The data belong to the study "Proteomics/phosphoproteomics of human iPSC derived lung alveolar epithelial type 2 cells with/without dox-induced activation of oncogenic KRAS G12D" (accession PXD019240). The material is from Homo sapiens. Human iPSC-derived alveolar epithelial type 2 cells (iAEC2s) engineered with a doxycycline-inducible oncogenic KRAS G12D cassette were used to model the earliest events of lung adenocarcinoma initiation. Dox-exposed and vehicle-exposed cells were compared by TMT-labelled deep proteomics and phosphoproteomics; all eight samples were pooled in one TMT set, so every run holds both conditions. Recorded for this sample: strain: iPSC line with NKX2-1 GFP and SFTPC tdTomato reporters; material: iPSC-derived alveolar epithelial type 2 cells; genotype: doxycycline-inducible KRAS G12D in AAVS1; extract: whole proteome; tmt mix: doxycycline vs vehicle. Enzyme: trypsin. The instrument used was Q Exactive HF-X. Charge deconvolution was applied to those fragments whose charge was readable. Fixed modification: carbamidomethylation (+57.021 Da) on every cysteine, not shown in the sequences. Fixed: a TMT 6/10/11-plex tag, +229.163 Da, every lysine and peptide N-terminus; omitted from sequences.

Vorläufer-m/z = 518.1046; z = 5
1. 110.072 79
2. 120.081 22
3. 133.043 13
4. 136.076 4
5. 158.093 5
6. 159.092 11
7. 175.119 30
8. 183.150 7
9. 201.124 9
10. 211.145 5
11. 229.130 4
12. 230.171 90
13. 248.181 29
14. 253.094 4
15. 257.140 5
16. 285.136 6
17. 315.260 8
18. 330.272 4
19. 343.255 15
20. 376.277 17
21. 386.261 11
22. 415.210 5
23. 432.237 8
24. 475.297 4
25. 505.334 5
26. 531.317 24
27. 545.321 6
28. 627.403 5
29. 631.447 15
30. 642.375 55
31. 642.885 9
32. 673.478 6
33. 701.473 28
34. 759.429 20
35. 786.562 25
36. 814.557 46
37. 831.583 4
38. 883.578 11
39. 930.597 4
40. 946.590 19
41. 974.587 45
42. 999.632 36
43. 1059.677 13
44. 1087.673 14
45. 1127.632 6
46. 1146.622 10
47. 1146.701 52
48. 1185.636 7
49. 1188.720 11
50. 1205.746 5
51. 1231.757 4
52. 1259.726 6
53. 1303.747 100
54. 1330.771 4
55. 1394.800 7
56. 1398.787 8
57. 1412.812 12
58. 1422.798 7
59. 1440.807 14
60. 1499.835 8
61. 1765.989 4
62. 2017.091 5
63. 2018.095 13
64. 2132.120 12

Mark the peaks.
H immonium	110.07
F immonium	120.08
C(cam) immonium	133.04
y1-NH3	158.09
W immonium	159.09
y1	175.12
internal PL-CO	183.15
internal PL	211.15
y2-NH3	229.13
tag ion	230.17
internal DH	253.09
internal HF-CO	257.14
internal HF	285.14
y3-NH3	415.21
y3	432.24
internal FK	505.33
y4	545.32
y5	642.38
a3	673.48
b3	701.47
a4	786.56
b4	814.56
a5	946.59
b5	974.59
y6	999.63
a6	1059.68
b6	1087.67
y7	1146.70
b7	1188.72
b8	1303.75
y9	1398.79
a9	1412.81
b9-H2O	1422.80
b9	1440.81
y10	1499.84

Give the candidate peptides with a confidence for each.
  GGKICLTDHFKPLWAR - secure, 99%

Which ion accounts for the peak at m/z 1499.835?
The signal at m/z 1499.835 corresponds to y10, namely the last 10 residues (TDHFKPLWAR), charge 1+.

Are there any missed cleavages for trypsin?
Missed after K3; count 1.

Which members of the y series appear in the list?
y1, y3, y4, y5, y6, y7, y9 and y10.

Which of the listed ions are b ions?
b3, b4, b5, b6, b7, b8 and b9.